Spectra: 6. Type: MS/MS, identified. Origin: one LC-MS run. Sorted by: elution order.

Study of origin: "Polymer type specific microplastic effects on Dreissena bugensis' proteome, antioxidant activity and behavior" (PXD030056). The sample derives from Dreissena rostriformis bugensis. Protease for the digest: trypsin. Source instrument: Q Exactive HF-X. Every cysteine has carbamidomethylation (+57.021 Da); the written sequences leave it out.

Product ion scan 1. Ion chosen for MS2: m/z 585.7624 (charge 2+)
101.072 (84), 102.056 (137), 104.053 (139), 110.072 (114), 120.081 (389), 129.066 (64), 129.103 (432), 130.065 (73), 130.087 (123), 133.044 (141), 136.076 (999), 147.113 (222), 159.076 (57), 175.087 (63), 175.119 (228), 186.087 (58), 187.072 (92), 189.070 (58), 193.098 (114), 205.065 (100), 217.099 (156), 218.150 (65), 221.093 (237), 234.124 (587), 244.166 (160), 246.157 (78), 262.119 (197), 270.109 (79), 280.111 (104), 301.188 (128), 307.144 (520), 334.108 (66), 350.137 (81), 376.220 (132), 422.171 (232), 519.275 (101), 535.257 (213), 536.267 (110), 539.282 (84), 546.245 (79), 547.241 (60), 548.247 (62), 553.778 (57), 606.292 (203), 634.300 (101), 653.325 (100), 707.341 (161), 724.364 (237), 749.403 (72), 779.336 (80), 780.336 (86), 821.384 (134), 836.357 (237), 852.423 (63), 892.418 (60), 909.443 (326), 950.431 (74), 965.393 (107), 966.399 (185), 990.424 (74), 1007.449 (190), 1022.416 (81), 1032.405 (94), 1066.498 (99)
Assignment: YGENTALDCK 0.90
Modified residues: only the fixed ones
Formula: C48H75N13O19S
Explained intensity: 43%
Backbone bonds with an ion: 9 of 9
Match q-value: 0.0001
Order taken from the database: none
Explained peaks:
136.076 → imm. Y
307.144 → y_2
129.103 → y_1-H2O
221.093 → b_2
422.171 → y_3
147.113 → y_1
535.257 → y_4
606.292 → y_5
1007.449 → y_9
707.341 → y_6
133.044 → imm. C(cam)
102.056 → imm. E
821.384 → y_7
130.087 → y_1-NH3
193.098 → a_2
350.137 → b_3
950.431 → y_8
990.424 → y_9-NH3
Another precursor seems to contribute: M[Oxidation]GESDDCLAR [z=2] - y_1 175.119, b_2 205.065, y_2 246.157, b_3 334.108, y_4 519.275, y_5 634.300, y_7 836.357, y_9 1022.416

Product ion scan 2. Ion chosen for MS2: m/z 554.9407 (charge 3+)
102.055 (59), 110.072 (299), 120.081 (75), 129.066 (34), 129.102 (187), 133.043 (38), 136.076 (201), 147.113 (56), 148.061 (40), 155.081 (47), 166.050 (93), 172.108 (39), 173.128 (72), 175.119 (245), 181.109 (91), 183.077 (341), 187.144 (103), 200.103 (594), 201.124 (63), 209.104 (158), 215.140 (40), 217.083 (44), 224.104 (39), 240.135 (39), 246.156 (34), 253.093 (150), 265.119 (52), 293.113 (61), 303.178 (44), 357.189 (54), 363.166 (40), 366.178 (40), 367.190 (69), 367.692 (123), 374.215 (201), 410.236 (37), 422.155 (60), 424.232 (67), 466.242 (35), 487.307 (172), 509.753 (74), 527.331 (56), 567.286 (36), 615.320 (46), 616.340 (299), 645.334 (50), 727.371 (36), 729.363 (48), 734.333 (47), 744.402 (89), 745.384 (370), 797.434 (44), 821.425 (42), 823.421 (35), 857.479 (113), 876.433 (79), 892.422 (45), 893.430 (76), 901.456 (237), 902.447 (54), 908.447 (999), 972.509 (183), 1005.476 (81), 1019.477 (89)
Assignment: LSEAEKEFNQGGPTR 0.90
Modified residues: none
Formula: C70H111N21O26
Explained intensity: 11%
Backbone bonds with an ion: 7 of 14
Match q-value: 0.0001
Source protein: Lissencephaly-1 homolog (DPMN_033976, A0A9D4M714)
Order taken from the database: L1-S2, E3-E5, Q10-T14
Explained peaks:
175.119 → y_1
1005.476 → y_9
876.433 → y_8
120.081 → imm. F
173.128 → a_2
201.124 → b_2
102.055 → imm. E
729.363 → y_7
615.320 → y_6
567.286 → y_10^2
Another precursor seems to contribute: AQYEEIAQR [z=2] - b_2 200.103, y_2 303.178, b_3 363.166, y_3 374.215, y_5 616.340, b_6 734.333, y_6 745.384, y_7 908.447

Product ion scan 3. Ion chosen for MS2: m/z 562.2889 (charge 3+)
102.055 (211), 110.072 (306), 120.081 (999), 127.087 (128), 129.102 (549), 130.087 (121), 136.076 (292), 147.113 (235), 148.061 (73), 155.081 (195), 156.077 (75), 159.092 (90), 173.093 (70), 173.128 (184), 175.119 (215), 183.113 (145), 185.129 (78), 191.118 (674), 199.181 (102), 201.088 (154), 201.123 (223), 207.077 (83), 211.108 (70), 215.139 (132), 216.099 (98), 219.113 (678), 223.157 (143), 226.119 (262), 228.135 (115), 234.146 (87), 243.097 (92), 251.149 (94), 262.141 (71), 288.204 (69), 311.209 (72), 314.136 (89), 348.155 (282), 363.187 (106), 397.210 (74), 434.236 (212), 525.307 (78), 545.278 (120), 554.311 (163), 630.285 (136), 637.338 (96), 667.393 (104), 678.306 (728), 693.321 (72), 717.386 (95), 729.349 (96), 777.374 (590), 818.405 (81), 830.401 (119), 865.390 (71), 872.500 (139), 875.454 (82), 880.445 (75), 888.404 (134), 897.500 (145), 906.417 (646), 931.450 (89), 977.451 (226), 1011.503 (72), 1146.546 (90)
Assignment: GPALTVSQTTVSGHSDK 0.99
Modified residues: none
Formula: C70H117N21O27
Explained intensity: 20%
Backbone bonds with an ion: 9 of 16
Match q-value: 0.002
Source protein: Dolichyl-diphosphooligosaccharide--protein glycosyltransferase subunit 1 (DPMN_005286, A0A9D4MRV9)
Order taken from the database: G1-P2, L4-V6, S7-Q8, S12-S15
Explained peaks:
129.102 → y_1-H2O
110.072 → imm. H
226.119 → b_3
147.113 → y_1
155.081 → b_2
630.285 → y_6
127.087 → a_2
130.087 → y_1-NH3
830.401 → y_8
729.349 → y_7
1146.546 → y_11
931.450 → y_9
262.141 → y_2

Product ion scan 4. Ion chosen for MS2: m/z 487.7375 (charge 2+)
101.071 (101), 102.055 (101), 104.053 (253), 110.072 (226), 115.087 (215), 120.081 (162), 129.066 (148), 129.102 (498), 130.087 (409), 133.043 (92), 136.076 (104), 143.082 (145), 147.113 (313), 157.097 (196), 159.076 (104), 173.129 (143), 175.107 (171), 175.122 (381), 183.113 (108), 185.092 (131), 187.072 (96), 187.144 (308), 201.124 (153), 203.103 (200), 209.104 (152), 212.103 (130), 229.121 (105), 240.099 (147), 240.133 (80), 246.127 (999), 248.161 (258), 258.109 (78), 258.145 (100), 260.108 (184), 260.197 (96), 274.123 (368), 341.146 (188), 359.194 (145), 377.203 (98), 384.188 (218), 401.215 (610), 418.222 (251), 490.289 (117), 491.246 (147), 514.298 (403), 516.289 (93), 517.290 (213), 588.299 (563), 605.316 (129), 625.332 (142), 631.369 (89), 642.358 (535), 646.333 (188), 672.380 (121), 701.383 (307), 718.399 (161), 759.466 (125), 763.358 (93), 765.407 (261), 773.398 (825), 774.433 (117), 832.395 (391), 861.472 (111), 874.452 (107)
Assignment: AAGEEVGWR 0.90
Modified residues: none
Formula: C42H63N13O14
Explained intensity: 13%
Backbone bonds with an ion: 5 of 8
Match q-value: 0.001
Source protein: CAAX prenyl protease 2/Lysostaphin resistance protein A-like domain-containing protein (DPMN_180265, A0A9D4EI83)
Order taken from the database: G3-E4, G7-W8
Explained peaks:
832.395 → y_7
175.122 → y_1
418.222 → y_3
115.087 → a_2
517.290 → y_4
646.333 → y_5
143.082 → b_2
102.055 → imm. E

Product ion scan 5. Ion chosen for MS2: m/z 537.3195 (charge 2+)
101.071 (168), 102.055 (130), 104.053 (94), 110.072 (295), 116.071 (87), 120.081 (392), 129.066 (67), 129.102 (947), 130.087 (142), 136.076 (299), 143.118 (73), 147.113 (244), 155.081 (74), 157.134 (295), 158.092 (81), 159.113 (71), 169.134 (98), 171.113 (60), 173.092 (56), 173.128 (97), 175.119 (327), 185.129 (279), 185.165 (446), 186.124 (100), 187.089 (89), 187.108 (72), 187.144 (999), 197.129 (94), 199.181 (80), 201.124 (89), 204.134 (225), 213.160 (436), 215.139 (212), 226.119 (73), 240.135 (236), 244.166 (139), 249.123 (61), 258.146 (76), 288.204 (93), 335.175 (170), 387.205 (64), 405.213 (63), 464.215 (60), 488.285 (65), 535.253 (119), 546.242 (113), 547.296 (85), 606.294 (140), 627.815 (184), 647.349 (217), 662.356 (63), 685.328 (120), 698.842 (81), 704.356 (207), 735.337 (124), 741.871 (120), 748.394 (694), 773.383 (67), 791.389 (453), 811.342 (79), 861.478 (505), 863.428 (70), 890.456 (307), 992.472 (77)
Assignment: VLITTNVSAR 0.90
Modified residues: none
Formula: C46H84N14O15
Explained intensity: 25%
Backbone bonds with an ion: 4 of 9
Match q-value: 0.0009
Source protein: RNA helicase (DPMN_128977, A0A9D4H1T6)
Order taken from the database: V1-L2, T5-A9
Explained peaks:
748.394 → y_7
861.478 → y_8
185.165 → a_2
213.160 → b_2
175.119 → y_1
240.135 → internal VSA-H2O
647.349 → y_6
158.092 → y_1-NH3
258.146 → internal VSA
Another precursor seems to contribute: TIEKFEKEAAEMGK [z=3] - y_1 147.113, y_2 204.134, b_2 215.139, y_3 335.175, y_4 464.215, y_5 535.253, y_6 606.294, y_7 735.337, y_8 863.428, y_9 992.472

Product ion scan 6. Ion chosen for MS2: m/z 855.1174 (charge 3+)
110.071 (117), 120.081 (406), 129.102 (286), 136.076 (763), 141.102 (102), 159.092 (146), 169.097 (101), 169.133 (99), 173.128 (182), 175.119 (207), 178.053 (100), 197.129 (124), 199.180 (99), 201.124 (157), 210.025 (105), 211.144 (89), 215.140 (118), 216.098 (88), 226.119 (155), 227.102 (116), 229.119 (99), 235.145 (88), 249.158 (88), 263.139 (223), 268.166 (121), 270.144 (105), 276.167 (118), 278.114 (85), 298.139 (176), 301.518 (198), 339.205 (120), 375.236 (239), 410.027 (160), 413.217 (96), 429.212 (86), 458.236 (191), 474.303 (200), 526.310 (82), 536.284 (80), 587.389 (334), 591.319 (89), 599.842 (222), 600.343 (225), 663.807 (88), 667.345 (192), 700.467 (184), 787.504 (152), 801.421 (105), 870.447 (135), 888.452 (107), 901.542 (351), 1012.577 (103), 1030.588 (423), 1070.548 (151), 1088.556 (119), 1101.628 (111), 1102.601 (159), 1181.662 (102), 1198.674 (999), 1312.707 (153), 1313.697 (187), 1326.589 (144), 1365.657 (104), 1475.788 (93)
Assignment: GGNKTPVFSLSYNPAENSILVVTR 0.99
Modified residues: none
Formula: C114H183N31O36
Explained intensity: 67%
Backbone bonds with an ion: 16 of 23
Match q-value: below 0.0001
Order taken from the database: G1-T5, P6-F8, L10-S11
Explained peaks:
1198.674 → y_11
136.076 → imm. Y
1030.588 → y_9
120.081 → imm. F
901.542 → y_8
587.389 → y_5
375.236 → y_3
600.343 → y_11^2 iso1
599.842 → y_11^2
175.119 → y_1
474.303 → y_4
458.236 → b_5
700.467 → y_6
173.128 → internal SL-CO
298.139 → internal PAE
201.124 → internal SL
1312.707 → y_12
787.504 → y_7
1070.548 → b_11-H2O
870.447 → b_9-H2O
197.129 → internal PV
1088.556 → b_11
276.167 → y_2
1101.628 → y_10
888.452 → b_9
801.421 → b_8
1365.657 → b_13
1012.577 → y_9-H2O
141.102 → internal PA-CO
1181.662 → y_11-NH3
169.097 → internal PA
169.133 → internal PV-CO
1475.788 → y_13
591.319 → y_11-NH3^2
278.114 → internal YN
536.284 → b_11-NH3^2